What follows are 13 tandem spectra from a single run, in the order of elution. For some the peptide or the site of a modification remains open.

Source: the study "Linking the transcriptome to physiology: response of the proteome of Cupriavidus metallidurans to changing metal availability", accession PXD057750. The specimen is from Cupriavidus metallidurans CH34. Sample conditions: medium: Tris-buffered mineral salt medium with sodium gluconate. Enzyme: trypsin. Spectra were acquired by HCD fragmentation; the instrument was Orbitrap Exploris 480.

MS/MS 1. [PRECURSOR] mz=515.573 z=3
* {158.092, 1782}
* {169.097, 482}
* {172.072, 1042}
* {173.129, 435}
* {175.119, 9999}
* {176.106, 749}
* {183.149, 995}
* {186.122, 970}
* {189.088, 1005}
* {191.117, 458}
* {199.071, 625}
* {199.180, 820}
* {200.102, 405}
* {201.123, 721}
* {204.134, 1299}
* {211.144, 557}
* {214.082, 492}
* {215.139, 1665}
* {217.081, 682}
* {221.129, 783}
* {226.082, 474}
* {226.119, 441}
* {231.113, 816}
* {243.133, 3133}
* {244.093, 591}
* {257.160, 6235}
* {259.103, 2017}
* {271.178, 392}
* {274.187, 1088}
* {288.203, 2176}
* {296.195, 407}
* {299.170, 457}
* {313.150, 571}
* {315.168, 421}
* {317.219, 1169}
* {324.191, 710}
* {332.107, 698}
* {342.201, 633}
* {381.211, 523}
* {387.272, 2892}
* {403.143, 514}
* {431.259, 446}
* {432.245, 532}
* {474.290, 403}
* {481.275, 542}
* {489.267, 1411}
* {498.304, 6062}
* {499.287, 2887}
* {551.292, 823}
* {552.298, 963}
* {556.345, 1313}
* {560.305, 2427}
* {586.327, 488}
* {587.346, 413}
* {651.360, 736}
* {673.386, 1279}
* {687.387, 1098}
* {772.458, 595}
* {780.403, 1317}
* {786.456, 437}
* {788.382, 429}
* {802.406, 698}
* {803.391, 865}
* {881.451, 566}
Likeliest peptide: DTDAPIENEAGN[Deamidated]GLK
Posterior probability: 90%
Intensity explained: 13%
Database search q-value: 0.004
Protein match: Peptidyl-prolyl cis-trans isomerase (ppiB, Q1LPF8)
Taxon: Cupriavidus metallidurans
Fragment matches: {"y3": 317.219, "y4": 432.245, "y5": 489.267, "y6": 560.305, "y8": 803.391, "b2": 217.081, "b3": 332.107, "b4": 403.143, "b2-H2O": 199.071, "a2": 189.088}

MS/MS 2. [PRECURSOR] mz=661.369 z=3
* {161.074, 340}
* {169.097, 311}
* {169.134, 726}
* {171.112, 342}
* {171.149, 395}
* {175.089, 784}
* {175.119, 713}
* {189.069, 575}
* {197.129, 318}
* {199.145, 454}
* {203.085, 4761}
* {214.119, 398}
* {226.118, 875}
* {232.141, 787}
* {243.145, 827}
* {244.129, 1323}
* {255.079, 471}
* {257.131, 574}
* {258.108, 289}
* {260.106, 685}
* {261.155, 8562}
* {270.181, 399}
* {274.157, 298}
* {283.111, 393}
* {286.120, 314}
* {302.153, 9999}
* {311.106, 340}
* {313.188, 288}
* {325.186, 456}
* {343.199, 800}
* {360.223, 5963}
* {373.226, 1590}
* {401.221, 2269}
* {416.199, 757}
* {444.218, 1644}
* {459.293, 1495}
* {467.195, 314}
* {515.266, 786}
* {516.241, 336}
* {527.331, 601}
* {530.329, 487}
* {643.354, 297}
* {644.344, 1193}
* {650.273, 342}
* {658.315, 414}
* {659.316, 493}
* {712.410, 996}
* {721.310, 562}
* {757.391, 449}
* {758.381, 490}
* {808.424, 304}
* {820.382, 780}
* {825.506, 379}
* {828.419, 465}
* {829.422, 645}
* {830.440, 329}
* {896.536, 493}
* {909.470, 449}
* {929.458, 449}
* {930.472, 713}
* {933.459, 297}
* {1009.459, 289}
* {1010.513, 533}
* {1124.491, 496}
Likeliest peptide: [Carbamidomethyl]-IPHPAQQASVALGQPAIAR
Posterior probability: 30%
Fragment matches: {"y1": 175.119, "y5": 527.331, "y7": 712.410, "y8": 825.506, "y9": 896.536, "b1": 171.112, "b7": 829.422}

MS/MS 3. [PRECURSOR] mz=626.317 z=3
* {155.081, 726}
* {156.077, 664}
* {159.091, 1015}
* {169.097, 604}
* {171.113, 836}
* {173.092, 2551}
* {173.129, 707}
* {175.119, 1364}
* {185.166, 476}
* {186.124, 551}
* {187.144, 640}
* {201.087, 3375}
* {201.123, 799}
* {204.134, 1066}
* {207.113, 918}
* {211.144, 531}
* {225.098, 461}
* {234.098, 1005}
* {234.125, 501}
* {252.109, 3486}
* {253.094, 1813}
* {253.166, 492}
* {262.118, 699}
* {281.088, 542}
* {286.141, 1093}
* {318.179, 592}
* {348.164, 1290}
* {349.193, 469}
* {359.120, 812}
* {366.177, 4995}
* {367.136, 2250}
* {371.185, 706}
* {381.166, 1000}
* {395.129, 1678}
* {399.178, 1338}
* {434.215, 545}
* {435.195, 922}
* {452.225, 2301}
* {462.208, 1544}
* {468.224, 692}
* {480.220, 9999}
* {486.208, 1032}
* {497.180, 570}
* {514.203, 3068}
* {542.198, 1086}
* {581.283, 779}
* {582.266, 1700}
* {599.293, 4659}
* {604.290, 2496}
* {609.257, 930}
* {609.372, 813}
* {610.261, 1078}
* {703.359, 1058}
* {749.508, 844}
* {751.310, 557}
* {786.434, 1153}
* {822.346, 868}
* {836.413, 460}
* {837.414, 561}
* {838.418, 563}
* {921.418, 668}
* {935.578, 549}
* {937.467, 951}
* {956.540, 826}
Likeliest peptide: RIVNMTAVAVAEC[Carbamidomethyl]N[Deamidated]ATR
Posterior probability: 60%
Fragment matches: {"y1": 175.119, "y6": 751.310, "y7": 822.346, "y8": 921.418, "b7": 786.434, "b9": 956.540, "b2-NH3": 253.166, "b6-H2O²⁺": 349.193}

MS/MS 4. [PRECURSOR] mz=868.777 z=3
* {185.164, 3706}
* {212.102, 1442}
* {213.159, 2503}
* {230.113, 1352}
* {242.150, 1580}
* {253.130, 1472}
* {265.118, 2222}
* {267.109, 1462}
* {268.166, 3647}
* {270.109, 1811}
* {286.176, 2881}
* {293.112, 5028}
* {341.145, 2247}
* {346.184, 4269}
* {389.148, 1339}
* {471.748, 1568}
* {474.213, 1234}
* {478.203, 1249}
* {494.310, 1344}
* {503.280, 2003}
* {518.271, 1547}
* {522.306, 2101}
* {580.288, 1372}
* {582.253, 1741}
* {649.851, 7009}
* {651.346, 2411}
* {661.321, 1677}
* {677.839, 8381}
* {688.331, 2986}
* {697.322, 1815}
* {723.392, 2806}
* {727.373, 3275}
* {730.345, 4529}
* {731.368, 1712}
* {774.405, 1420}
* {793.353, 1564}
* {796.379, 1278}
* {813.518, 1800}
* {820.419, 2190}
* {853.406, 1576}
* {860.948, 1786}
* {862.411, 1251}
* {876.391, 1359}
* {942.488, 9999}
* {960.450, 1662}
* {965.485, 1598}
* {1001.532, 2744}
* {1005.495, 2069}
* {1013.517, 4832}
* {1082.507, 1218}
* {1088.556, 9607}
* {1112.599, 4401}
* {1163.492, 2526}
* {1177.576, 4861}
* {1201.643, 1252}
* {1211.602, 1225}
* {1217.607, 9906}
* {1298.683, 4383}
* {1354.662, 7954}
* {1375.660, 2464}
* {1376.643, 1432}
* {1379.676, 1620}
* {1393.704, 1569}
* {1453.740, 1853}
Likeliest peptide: IVPNHETDVTAESVVAPNEVEQVK
Posterior probability: 90%
Intensity explained: 43%
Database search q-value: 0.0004
Protein match: Phosphoribosylaminoimidazole-succinocarboxamide synthase (purC, Q1LR36)
Taxon: Cupriavidus metallidurans
Peptide ends: one end was not made by the enzyme
Fragment matches: {"y4": 503.280, "y8": 942.488, "y8²⁺": 471.748, "y9": 1013.517, "y10": 1112.599, "y12": 1298.683, "y12²⁺": 649.851, "b2": 213.159, "b9": 1005.495, "b11": 1177.576, "b13²⁺": 697.322, "y20-NH3²⁺": 1082.507, "b10-H2O": 1088.556, "b11-H2O²⁺": 580.288, "b13-H2O": 1375.660, "b13-NH3": 1376.643, "b13-H2O²⁺": 688.331, "a2": 185.164, "VAP internal": 268.166, "SVV internal": 286.176, "PNE internal": 341.145, "PNHE internal": 478.203}

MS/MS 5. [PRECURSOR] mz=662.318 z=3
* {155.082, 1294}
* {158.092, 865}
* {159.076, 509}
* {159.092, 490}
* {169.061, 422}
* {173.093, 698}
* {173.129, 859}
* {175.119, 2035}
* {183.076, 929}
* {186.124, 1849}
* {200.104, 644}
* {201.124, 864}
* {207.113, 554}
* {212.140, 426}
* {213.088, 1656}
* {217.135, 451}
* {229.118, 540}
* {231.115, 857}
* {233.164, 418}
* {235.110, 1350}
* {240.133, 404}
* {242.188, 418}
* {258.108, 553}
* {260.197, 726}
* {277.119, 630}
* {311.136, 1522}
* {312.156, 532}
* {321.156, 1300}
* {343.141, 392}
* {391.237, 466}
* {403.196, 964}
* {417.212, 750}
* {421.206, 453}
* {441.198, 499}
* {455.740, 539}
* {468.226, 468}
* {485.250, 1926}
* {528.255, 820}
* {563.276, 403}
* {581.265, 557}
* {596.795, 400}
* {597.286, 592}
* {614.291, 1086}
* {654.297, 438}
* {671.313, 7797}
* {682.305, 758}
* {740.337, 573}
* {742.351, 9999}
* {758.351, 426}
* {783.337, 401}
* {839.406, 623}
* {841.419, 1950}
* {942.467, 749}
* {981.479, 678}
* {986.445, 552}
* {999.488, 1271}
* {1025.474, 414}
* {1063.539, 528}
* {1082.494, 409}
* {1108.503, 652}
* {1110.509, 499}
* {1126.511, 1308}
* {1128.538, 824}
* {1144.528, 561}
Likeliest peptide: GKW[Oxidation]GTPDVEGTVAGEFYR
Posterior probability: 70%
Fragment matches: {"y1": 175.119, "y3": 485.250, "y4": 614.291, "y5": 671.313, "y6": 742.351, "y7": 841.419, "y8": 942.467, "y9": 999.488, "y10": 1128.538, "b2": 186.124, "b7": 758.351, "b9": 986.445, "b11": 1144.528, "y1-NH3": 158.092, "y2-NH3": 321.156, "y3-NH3": 468.226, "y9-H2O": 981.479, "y10-H2O": 1110.509, "b5-H2O": 528.255, "b7-H2O": 740.337, "b8-H2O": 839.406, "b10-H2O": 1025.474, "b11-H2O": 1126.511, "GT internal": 159.076, "TV-CO internal": 173.129, "TV internal": 201.124, "PD internal": 213.088, "VE internal": 229.118, "AGE internal": 258.108, "EF internal": 277.119, "FY internal": 311.136, "PDV internal": 312.156, "PDVE internal": 441.198, "immonium W": 159.092}

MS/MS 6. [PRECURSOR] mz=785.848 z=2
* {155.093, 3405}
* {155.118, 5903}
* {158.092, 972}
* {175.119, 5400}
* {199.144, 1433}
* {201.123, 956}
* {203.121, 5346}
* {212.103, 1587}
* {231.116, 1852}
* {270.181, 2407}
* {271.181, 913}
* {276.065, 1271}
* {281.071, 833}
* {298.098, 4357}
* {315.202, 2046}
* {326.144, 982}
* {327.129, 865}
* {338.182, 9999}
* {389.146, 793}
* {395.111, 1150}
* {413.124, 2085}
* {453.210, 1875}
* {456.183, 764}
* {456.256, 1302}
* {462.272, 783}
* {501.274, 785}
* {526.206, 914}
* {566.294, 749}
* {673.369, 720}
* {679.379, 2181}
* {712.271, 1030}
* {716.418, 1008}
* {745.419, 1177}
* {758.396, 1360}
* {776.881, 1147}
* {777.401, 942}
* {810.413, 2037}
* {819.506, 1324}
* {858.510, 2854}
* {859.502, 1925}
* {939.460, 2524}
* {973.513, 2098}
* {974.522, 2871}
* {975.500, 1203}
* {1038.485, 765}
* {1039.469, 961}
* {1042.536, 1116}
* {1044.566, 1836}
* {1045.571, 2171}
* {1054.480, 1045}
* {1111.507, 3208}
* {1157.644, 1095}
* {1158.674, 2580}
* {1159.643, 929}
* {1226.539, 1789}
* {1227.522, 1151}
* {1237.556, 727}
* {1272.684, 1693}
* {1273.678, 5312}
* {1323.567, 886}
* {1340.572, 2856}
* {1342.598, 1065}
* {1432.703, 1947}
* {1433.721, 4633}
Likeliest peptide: VMNN[Deamidated]GDEMLIDYR
Posterior probability: 90%
Intensity explained: 33%
Protein match: Toluene tolerance family protein (ttg2, Q1LFP2)
Taxon: Cupriavidus metallidurans
Fragment matches: {"y1": 175.119, "y2": 338.182, "y3": 453.210, "y4": 566.294, "y5": 679.379, "y6": 810.413, "y7": 939.460, "y8": 1054.480, "y9": 1111.507, "y10": 1226.539, "y11": 1340.572, "b2": 231.116, "y1-NH3": 158.092, "a2": 203.121}

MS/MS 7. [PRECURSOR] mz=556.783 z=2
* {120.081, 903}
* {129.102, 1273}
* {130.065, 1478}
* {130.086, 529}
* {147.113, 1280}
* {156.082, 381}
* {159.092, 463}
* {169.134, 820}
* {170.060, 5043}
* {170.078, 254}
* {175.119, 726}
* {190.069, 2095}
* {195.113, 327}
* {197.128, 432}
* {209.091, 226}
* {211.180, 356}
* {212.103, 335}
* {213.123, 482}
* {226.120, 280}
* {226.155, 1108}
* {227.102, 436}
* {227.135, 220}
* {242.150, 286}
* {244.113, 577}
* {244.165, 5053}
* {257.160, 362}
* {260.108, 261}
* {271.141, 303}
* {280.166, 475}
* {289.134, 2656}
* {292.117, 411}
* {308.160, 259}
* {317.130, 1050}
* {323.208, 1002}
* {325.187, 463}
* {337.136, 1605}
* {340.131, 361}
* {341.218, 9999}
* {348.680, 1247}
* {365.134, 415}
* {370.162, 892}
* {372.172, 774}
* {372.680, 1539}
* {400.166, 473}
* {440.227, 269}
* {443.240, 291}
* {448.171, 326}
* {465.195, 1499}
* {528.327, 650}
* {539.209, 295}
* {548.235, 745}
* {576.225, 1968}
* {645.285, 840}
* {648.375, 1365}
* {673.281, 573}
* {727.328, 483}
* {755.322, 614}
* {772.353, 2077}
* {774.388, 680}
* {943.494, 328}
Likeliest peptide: no peptide assigned

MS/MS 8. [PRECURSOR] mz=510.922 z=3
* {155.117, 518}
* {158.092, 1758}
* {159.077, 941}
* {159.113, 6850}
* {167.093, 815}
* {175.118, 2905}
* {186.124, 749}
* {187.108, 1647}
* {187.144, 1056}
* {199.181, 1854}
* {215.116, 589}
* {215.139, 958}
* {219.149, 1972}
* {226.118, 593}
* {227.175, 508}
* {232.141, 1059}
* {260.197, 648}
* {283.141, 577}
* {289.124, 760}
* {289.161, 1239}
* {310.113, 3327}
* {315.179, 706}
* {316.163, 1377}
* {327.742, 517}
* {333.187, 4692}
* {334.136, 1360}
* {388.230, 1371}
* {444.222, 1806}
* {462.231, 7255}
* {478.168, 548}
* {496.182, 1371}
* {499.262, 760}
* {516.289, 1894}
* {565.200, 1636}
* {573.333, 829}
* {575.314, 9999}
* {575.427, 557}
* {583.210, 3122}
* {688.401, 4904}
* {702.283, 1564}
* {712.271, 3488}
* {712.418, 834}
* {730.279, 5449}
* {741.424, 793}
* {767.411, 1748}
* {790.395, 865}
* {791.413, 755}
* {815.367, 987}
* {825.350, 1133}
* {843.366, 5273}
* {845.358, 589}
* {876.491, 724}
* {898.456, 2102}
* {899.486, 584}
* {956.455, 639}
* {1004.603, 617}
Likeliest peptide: [Carbamidomethyl]-DHGESFLLLETGR
Posterior probability: 60%
Alternative assignments: DH[Carbamidomethyl]GESFLLLETGR [10%]
Same sequence; the site is what is uncertain.
Fragment matches (top candidate): {"y1": 175.118, "y2": 232.141, "y3": 333.187, "y4": 462.231, "y5": 575.314, "y6": 688.401, "b2": 310.113, "b4": 496.182, "b5": 583.210, "b6": 730.279, "b7": 843.366, "b8": 956.455, "y1-NH3": 158.092, "y2-NH3": 215.116, "y3-H2O": 315.179, "y3-NH3": 316.163, "y4-H2O": 444.222, "b4-H2O": 478.168, "b5-H2O": 565.200, "b6-H2O": 712.271, "b7-H2O": 825.350, "a6": 702.283, "a7": 815.367, "TG internal": 159.077, "LL-CO internal": 199.181, "LL internal": 227.175}

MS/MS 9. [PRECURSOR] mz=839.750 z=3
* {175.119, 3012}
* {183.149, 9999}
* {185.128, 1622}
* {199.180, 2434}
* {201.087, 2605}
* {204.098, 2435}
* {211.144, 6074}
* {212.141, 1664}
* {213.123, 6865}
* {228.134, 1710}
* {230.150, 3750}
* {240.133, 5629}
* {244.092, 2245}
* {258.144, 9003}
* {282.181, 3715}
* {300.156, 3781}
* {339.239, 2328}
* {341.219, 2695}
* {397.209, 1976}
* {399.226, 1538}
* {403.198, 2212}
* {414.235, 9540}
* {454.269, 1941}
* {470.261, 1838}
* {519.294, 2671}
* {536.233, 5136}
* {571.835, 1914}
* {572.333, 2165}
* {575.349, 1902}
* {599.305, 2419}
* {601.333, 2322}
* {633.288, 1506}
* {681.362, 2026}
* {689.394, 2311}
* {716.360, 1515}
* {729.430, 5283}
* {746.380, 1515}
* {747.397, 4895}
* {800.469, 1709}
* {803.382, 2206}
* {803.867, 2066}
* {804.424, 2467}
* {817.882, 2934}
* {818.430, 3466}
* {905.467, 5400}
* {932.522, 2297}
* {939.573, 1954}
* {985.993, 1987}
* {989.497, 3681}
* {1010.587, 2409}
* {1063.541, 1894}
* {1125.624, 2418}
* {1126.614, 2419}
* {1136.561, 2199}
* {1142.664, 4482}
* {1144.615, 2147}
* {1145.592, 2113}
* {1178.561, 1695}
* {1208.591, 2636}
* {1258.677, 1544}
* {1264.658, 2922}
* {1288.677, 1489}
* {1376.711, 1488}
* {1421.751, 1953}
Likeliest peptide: EAVVAEVLTPN[Deamidated]GSADSASAGDTVTVR
Posterior probability: 90%
Intensity explained: 19%
Protein match: sulfate adenylyltransferase (cysN, Q1LJJ1)
Taxon: Cupriavidus metallidurans
Fragment matches: {"y1": 175.119, "y5": 575.349, "y7": 747.397, "y8": 818.430, "y9": 905.467, "y11": 1063.541, "y12": 1178.561, "y17²⁺": 803.382, "b2": 201.087, "b3": 300.156, "b4": 399.226, "b5": 470.261, "b6": 599.305}

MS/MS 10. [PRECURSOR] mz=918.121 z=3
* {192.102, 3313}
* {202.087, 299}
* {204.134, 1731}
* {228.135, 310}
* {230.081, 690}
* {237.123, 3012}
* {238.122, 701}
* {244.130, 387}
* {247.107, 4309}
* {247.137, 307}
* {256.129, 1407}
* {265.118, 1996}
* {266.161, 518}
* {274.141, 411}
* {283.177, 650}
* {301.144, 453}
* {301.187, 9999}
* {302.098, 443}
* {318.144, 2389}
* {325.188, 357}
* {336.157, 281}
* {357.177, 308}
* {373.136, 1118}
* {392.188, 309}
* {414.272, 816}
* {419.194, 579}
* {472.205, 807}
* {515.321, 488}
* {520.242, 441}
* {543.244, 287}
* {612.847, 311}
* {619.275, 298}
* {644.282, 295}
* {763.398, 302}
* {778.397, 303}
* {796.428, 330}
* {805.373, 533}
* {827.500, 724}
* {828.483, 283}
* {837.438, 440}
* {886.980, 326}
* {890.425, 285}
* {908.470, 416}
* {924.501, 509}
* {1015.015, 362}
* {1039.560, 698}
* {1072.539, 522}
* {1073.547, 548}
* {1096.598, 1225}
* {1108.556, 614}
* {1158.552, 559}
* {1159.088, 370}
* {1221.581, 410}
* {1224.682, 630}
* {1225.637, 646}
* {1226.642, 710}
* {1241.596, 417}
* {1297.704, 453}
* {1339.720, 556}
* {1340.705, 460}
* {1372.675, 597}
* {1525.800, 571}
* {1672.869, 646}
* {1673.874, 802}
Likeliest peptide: YTATTAN[Deamidated]GEAVFWDKGPDAQLTLPGK
Posterior probability: 90%
Intensity explained: 69%
Protein match: Uncharacterized protein (Rmet_4006, Q1LG52)
Taxon: Cupriavidus metallidurans
Fragment matches: {"y2": 204.134, "y3": 301.187, "y4": 414.272, "y5": 515.321, "y8": 827.500, "y10": 1039.560, "y11": 1096.598, "y12": 1224.682, "y12²⁺": 612.847, "y13": 1339.720, "y14": 1525.800, "y14²⁺": 763.398, "y15": 1672.869, "y19²⁺": 1015.015, "y20²⁺": 1072.539, "b2": 265.118, "b3": 336.157, "y3-H2O": 283.177, "y9-H2O": 924.501, "b2-H2O": 247.107, "b3-H2O": 318.144, "b4-H2O": 419.194, "b5-H2O": 520.242, "a2": 237.123, "DK internal": 244.130, "TAT-H2O internal": 256.129, "TAT internal": 274.141, "N[Deamidated]GE internal": 302.098, "GEAV internal": 357.177, "AN[Deamidated]GE internal": 373.136, "y15 13C": 1673.874}

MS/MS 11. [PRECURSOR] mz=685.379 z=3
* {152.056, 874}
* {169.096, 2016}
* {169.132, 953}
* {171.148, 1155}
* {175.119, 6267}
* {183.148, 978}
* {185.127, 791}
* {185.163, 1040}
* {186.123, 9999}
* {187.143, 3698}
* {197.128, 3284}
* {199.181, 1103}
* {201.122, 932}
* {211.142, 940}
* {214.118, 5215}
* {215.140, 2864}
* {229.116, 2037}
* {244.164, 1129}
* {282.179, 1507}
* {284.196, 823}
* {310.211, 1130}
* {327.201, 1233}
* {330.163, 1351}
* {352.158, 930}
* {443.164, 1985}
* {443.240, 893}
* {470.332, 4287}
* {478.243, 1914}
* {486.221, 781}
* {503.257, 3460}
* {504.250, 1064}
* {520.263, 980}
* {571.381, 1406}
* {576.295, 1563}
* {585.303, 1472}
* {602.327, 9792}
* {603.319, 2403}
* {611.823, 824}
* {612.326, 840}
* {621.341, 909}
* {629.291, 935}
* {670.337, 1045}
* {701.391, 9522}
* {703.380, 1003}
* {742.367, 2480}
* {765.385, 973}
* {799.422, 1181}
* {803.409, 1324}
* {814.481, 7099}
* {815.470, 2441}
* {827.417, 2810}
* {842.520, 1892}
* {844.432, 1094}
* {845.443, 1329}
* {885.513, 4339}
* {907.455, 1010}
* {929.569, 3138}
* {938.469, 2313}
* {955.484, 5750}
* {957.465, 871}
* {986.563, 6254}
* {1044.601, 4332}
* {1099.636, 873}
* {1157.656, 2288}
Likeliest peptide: NVLK[Carbamidomethyl]EGEQITALVVNVDR
Posterior probability: 65%
Fragment matches: {"y1": 175.119, "y4": 503.257, "y5": 602.327, "y6": 701.391, "y7": 814.481, "y8": 885.513, "y9": 986.563, "y10": 1099.636, "b2": 214.118, "b3": 327.201, "b7": 827.417, "b8": 955.484, "b8²⁺": 478.243, "b10²⁺": 585.303, "y4-NH3": 486.221, "b8-NH3": 938.469, "b10-H2O²⁺": 576.295, "b11-H2O²⁺": 611.823, "b11-NH3²⁺": 612.326, "a2": 186.123, "AL internal": 185.127, "IT-CO internal": 187.143, "IT-H2O internal": 197.128, "IT internal": 215.140, "ALV internal": 284.196}

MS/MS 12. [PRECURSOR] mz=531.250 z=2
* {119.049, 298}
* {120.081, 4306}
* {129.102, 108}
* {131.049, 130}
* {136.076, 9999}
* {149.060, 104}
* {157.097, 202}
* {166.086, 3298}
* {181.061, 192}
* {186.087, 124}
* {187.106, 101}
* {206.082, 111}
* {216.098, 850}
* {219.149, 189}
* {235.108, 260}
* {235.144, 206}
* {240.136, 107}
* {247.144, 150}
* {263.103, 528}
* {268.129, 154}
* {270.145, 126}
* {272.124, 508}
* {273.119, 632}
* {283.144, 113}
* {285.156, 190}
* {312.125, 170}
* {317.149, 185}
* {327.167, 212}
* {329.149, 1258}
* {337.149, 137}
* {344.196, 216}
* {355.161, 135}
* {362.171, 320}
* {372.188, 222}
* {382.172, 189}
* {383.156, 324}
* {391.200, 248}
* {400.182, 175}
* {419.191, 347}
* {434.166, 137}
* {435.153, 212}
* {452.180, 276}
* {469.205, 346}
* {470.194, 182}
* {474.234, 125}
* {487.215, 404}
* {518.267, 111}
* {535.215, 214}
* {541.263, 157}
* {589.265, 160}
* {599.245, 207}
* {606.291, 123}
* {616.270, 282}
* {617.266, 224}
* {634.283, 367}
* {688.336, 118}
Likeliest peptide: SQGVDFVYF
Posterior probability: 99%
Intensity explained: 82%
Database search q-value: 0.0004
Protein match: Leucine/isoleucine/valine transporter subunit, periplasmic-binding component of ABC superfamily (livK1, Q1LKG9)
Taxon: Cupriavidus metallidurans
Peptide ends: one end was not made by the enzyme
Fragment matches: {"y1": 166.086, "y2": 329.149, "b2": 216.098, "b3": 273.119, "b4": 372.188, "b5": 487.215, "b6": 634.283, "b4-NH3": 355.161, "b5-H2O": 469.205, "b6-H2O": 616.270, "a6": 606.291, "GV-CO internal": 129.102, "GV internal": 157.097, "QG internal": 186.087, "FV-CO internal": 219.149, "DF-CO internal": 235.108, "FV internal": 247.144, "DF internal": 263.103, "GVD internal": 272.124, "QGV internal": 285.156, "VDF internal": 362.171, "QGVD internal": 400.182, "GVDF internal": 419.191, "immonium F": 120.081, "immonium Y": 136.076}

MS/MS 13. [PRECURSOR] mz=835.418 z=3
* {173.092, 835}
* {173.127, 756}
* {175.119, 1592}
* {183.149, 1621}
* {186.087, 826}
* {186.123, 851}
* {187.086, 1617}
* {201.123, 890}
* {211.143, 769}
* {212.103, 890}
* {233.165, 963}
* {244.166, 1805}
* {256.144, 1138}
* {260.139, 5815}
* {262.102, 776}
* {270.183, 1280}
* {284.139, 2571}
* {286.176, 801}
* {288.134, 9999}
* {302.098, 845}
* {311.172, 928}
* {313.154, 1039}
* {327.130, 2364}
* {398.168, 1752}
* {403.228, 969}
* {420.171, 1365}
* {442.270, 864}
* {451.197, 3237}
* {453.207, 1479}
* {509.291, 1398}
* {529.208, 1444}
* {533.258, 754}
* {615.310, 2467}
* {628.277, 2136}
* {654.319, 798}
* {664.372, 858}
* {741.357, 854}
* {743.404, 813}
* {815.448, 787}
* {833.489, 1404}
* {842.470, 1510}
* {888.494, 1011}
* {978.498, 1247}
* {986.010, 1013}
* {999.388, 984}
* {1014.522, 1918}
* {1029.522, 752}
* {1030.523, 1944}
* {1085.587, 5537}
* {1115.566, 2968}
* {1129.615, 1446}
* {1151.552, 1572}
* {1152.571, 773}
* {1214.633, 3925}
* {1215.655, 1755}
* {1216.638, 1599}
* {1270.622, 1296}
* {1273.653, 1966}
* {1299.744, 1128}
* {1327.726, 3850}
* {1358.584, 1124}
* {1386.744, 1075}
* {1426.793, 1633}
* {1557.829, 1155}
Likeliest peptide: TWYVPNN[Deamidated]AMVIVTGDVKPDEVR
Posterior probability: 50%
Alternative assignments: TWYVPN[Deamidated]NAMVIVTGDVKPDEVR [35%]
Protein match: Peptidase M16-like protein (Zn-dependent peptidase) (Rmet_0282, Q1LRQ8)
Taxon: Cupriavidus metallidurans
Fragment matches (top candidate): {"y1": 175.119, "y3": 403.228, "y5": 615.310, "y6": 743.404, "y7": 842.470, "y9": 1014.522, "y10": 1115.566, "y11": 1214.633, "y12": 1327.726, "y12²⁺": 664.372, "y13": 1426.793, "y14": 1557.829, "b2": 288.134, "b3": 451.197, "a2": 260.139, "VPN internal": 311.172, "PNN[Deamidated] internal": 327.130, "PNN[Deamidated]A internal": 398.168, "PNN[Deamidated]AM internal": 529.208, "PNN[Deamidated]AMV internal": 628.277}